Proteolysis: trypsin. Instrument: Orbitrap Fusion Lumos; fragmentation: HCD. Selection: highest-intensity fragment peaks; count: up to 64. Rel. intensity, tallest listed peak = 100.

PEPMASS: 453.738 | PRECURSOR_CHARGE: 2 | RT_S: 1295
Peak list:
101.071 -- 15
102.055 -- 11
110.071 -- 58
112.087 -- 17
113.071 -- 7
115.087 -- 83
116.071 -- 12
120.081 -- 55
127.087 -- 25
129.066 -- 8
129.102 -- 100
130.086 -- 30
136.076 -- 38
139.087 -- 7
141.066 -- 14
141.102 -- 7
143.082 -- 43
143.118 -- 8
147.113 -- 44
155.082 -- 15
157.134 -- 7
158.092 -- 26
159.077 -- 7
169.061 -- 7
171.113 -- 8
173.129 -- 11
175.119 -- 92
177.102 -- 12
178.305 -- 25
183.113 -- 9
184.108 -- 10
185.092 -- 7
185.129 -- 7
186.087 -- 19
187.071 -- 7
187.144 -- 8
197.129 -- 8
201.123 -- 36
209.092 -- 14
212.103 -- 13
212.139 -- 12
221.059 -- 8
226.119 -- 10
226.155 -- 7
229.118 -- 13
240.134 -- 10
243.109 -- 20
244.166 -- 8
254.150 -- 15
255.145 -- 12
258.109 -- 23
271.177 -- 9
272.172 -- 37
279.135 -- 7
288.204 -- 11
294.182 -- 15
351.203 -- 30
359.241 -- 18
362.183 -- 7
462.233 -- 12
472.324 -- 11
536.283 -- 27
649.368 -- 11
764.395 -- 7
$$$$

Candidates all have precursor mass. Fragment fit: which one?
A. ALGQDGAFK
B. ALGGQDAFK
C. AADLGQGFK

Which one? C, AADLGQGFK. For the b and y ions, the match counts are 3 for A, 3 for B and 9 for C.

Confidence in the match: 99%
Peaks accounted for:
| m/z | ion |
|---|---|
| 147.11 | y1 +K |
| 294.18 | y2 +F |
| 351.20 | y3 +G |
| 240.13 | y4^2 +Q |
| 536.28 | y5 +G |
| 649.37 | y6 +L |
| 764.40 | y7 +D |
| 143.08 | b2 +AA |
| 258.11 | b3 +D |
| 129.10 | y1-18 |
| 130.09 | y1-17 |
| 462.23 | y4-17 |
| 115.09 | a2 |
| 243.11 | int GQG |
| 101.07 | Q immonium |
| 120.08 | F immonium |